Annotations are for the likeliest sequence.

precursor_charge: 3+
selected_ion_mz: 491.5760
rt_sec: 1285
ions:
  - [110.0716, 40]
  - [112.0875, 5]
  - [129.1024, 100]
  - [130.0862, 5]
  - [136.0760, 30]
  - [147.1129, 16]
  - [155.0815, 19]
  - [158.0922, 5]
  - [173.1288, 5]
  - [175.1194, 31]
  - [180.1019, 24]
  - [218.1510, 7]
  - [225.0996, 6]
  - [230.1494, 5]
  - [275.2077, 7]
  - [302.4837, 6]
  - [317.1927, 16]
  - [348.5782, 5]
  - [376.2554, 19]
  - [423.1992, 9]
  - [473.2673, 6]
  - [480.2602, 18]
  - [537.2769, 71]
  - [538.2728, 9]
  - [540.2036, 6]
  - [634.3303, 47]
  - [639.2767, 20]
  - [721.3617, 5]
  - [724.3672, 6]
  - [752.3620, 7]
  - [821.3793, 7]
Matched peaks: [(175.1194, "y1+ +R"), (317.1927, "y3+ +AA"), (480.2602, "y4+ +Y"), (537.2769, "y5+ +G"), (634.3303, "y6+ +P"), (721.3617, "y7+ +S"), (423.1992, "b4+"), (639.2767, "b6+ +SE"), (752.3620, "b7+ +L"), (158.0922, "y1-NH3+"), (821.3793, "b8-H2O+"), (724.3672, "a7+"), (155.0815, "internal-PG"), (225.0996, "internal-HS"), (110.0716, "imm. H"), (112.0875, "imm. R-NH3"), (136.0760, "imm. Y")]
Sequence: VDAHSELSPGYAAR - 99%
PTMs: none | Calculated monoisotopic mass: 1471.7056 Da | Error: +0.4 ppm | Intensity explained: 61% | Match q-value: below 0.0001

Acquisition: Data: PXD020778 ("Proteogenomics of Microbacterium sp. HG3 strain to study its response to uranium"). Sample organism: Microbacterium sp. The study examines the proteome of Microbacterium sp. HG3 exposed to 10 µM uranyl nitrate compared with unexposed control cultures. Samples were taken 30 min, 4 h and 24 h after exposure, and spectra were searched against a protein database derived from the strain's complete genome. Sample conditions: strain: HG3. The digest was prepared with trypsin. Instrument: Q Exactive HF.